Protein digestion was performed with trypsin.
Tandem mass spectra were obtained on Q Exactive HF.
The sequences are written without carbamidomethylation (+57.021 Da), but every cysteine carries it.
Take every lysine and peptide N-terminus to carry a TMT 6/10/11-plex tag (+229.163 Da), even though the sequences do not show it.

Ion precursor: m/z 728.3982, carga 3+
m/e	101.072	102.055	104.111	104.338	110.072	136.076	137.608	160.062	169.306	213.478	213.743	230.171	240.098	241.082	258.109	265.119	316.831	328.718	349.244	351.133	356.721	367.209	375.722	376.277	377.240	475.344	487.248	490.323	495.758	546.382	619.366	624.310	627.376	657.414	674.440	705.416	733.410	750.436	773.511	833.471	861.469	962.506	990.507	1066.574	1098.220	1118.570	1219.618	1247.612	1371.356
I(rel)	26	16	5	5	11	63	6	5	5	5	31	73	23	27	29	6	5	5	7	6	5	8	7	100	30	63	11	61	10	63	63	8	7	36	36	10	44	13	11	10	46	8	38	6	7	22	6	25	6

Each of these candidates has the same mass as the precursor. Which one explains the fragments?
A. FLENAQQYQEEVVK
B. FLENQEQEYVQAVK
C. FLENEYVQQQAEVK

The answer is B. Per candidate, the matched b and y ions number 6 for A, 13 for B and 6 for C.

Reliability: very high, 99%
Peak assignments: 376.277 y1, 475.344 y2, 546.382 y3, 674.440 y4, 773.511 y5, 377.240 b1, 490.323 b2, 619.366 b3, 733.410 b4, 861.469 b5, 990.507 b6, 1118.570 b7, 1247.612 b8, 657.414 y4-NH3, 349.244 a1, 705.416 a4, 833.471 a5, 1219.618 a8, 240.098 int. QE-H2O, 258.109 int. QE, 101.072 immonium Q, 102.055 immonium E, 136.076 immonium Y, 230.171 intact tag